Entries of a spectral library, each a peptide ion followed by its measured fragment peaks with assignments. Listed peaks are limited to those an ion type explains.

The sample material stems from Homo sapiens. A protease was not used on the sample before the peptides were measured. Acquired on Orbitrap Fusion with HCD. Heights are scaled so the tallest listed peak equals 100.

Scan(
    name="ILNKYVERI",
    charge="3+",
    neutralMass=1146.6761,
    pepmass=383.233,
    ms2=[(86.096, 100, "Imm-L/I"), (517.804, 97, "y8++"), (461.261, 73, "y7++"), (679.377, 64, "y5"), (516.315, 34, "y4"), (136.076, 27, "Imm-Y"), (199.181, 26, "a2"), (84.081, 20, "Imm-K-NH3"), (417.246, 16, "y3"), (807.471, 15, "y6"), (404.239, 10, "y6++"), (452.749, 9, "y7-NH3++"), (288.203, 9, "y2"), (227.176, 8, "b2"), (235.144, 8, "int(YV-CO)"), (243.145, 7, "int(NK)"), (509.291, 7, "y8-NH3++"), (271.177, 6, "y2-NH3"), (921.514, 4, "y7"), (112.087, 3, "Imm-R-NH3"), (228.135, 3, "int(LN)"), (84.044, 3, "Imm-E-H2O"), (406.209, 3, "int(NKY)"), (519.292, 3, "int(LNKY)"), (211.108, 3, "int(VE-H2O)"), (263.139, 3, "int(YV)"), (452.256, 3, "y7-H2O++"), (229.118, 3, "int(VE)"), (102.055, 3, "Imm-E"), (201.123, 3, "int(VE-CO)"), (632.375, 3, "b5"), (345.538, 3, "y8+++"), (395.727, 2, "y6-NH3++"), (498.304, 2, "y4-H2O"), (286.151, 2, "int(ER)"), (200.139, 2, "int(LN-CO)"), (548.283, 2, "int(YVER)"), (904.487, 2, "y7-NH3"), (662.352, 2, "y5-NH3"), (508.797, 2, "b8++"), (87.055, 2, "Imm-N"), (132.102, 2, "y1"), (400.220, 2, "y3-NH3"), (500.285, 2, "b8-NH3++")]
)
ID confidence: 99%

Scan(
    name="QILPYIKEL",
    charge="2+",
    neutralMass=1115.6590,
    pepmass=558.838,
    ms2=[(86.097, 100, "Imm-L/I"), (84.081, 75, "Imm-K-NH3"), (549.837, 38, "prec-H2O++"), (132.103, 31, "y1"), (762.446, 25, "y6"), (214.157, 21, "a2"), (84.045, 15, "Imm-E-H2O"), (381.727, 15, "y6++"), (242.152, 14, "b2"), (136.077, 13, "Imm-Y"), (389.243, 12, "y3"), (875.531, 9, "y7"), (355.237, 8, "b3"), (243.136, 7, "y2-H2O"), (374.210, 7, "int(LPY)"), (102.055, 7, "Imm-E"), (101.071, 7, "a1"), (224.141, 6, "b2-H2O"), (631.349, 6, "int(PYIKE)"), (337.226, 5, "b3-H2O"), (338.210, 4, "b3-NH3"), (744.437, 4, "y6-H2O"), (665.396, 4, "y5"), (710.428, 3, "b6-H2O")]
)
ID confidence: 98%

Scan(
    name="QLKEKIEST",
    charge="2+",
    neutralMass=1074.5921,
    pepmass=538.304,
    ms2=[(529.800, 100, "prec-NH3++"), (529.304, 93, "prec-H2O++"), (84.081, 33, "Imm-K-NH3"), (86.097, 28, "Imm-L/I"), (834.466, 18, "y7"), (120.066, 15, "y1"), (189.089, 14, "y2-H2O"), (207.099, 14, "y2"), (84.045, 13, "Imm-E-H2O"), (482.266, 10, "b4-NH3"), (214.157, 10, "a2"), (240.136, 9, "int(KE-H2O)"), (470.267, 9, "b8-NH3++"), (469.774, 9, "b8-H2O++"), (426.258, 8, "b7-H2O++"), (102.056, 8, "y1-H2O"), (224.142, 8, "b2-H2O"), (706.368, 8, "y6"), (101.072, 7, "a1"), (353.222, 6, "b3-NH3"), (852.498, 6, "b7-NH3"), (723.451, 6, "b6-NH3"), (371.233, 5, "int(LKE)"), (851.505, 5, "b7-H2O"), (577.325, 5, "y5"), (610.364, 5, "b5-NH3"), (478.776, 4, "b8++"), (217.083, 3, "int(ES)"), (609.376, 3, "b5-H2O"), (258.147, 3, "int(KE)"), (242.152, 3, "b2"), (869.519, 3, "b7"), (481.282, 3, "b4-H2O"), (242.188, 3, "int(LK)"), (499.328, 3, "int(LKEK)"), (243.136, 3, "int(IE)")]
)
ID confidence: 99%

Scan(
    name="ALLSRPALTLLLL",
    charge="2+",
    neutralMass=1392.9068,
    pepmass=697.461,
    ms2=[(1149.734, 100, "b11"), (1036.651, 92, "b10"), (631.913, 82, "b12++"), (575.371, 80, "b11++"), (923.567, 57, "b9"), (905.555, 47, "b9-H2O"), (1008.655, 47, "a10"), (245.185, 40, "y2"), (622.907, 37, "b12-H2O++"), (1121.739, 34, "a11"), (541.346, 20, "b5"), (518.829, 20, "b10++"), (895.569, 16, "a9"), (509.824, 15, "b10-H2O++"), (822.518, 15, "b8"), (566.365, 14, "b11-H2O++"), (688.454, 14, "prec-H2O++"), (453.281, 14, "b9-H2O++"), (227.175, 12, "y2-H2O"), (462.286, 12, "b9++"), (185.128, 11, "b2"), (157.133, 9, "a2"), (794.526, 9, "a8"), (1262.820, 7, "b12"), (709.435, 7, "b7"), (169.097, 5, "int(PA)"), (358.269, 5, "y3"), (572.400, 4, "y5"), (282.181, 3, "int(PAL)"), (853.570, 3, "y8"), (187.143, 3, "int(LT-CO)"), (132.101, 3, "y1"), (385.243, 3, "b4"), (298.213, 3, "b3"), (215.138, 3, "int(LT)")]
)
ID confidence: 99%

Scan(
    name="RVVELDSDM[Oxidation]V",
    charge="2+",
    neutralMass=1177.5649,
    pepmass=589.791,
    ms2=[(914.451, 100, "b8"), (557.787, 69, "prec-CH4SO++"), (531.247, 56, "b9++"), (712.393, 53, "b6"), (86.096, 44, "Imm-L/I"), (580.783, 42, "prec-H2O++"), (597.368, 38, "b5"), (484.285, 37, "b4"), (1061.483, 29, "b9"), (265.121, 19, "y2"), (355.243, 17, "b3"), (522.242, 12, "b9-H2O++"), (695.370, 12, "b6-NH3"), (201.123, 11, "y2-CH4SO"), (467.258, 10, "b4-NH3"), (897.433, 9, "b8-NH3"), (582.206, 9, "y5"), (799.423, 9, "b7"), (824.331, 9, "y7"), (456.291, 8, "a4"), (350.099, 7, "int(SDM[Oxidation])")]
)
ID confidence: 99%

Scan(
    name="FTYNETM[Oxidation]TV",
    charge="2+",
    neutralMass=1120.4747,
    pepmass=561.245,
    ms2=[(552.240, 100, "prec-H2O++"), (120.081, 72, "Imm-F"), (136.076, 41, "Imm-Y"), (219.134, 38, "y2"), (221.128, 29, "a2"), (118.086, 25, "y1"), (249.123, 24, "b2"), (655.272, 20, "b5"), (467.217, 19, "y4"), (903.354, 18, "b7"), (855.354, 15, "y7-H2O"), (249.090, 13, "int(TM[Oxidation])"), (1004.402, 12, "b8"), (348.159, 11, "y3-H2O"), (449.206, 10, "y4-H2O"), (201.123, 9, "y2-H2O"), (529.244, 9, "prec-CH4SO++"), (986.391, 8, "b8-H2O"), (885.344, 8, "b7-H2O"), (278.114, 8, "int(YN)"), (394.176, 8, "b3-H2O"), (738.307, 7, "b6-H2O"), (231.113, 6, "b2-H2O"), (244.093, 6, "int(NE)"), (366.169, 5, "y3"), (84.044, 5, "Imm-E-H2O"), (407.156, 5, "int(YNE)"), (692.291, 5, "y6-H2O"), (886.334, 5, "b7-NH3"), (526.231, 5, "b4"), (508.206, 5, "int(TYNE)"), (327.130, 4, "int(NET-H2O)"), (710.300, 4, "y6"), (756.315, 4, "b6"), (216.098, 4, "int(NE-CO)"), (102.055, 4, "Imm-E"), (226.082, 3, "int(NE-H2O)"), (578.250, 3, "y5-H2O"), (873.364, 3, "y7"), (231.080, 3, "int(TM[Oxidation]-H2O)"), (638.249, 3, "b5-NH3"), (350.139, 3, "int(TM[Oxidation]T)"), (379.161, 3, "int(TYN)"), (87.055, 2, "Imm-N"), (345.140, 2, "int(NET)"), (332.127, 2, "int(TM[Oxidation]T-H2O)"), (637.260, 2, "b5-H2O")]
)
ID confidence: 99%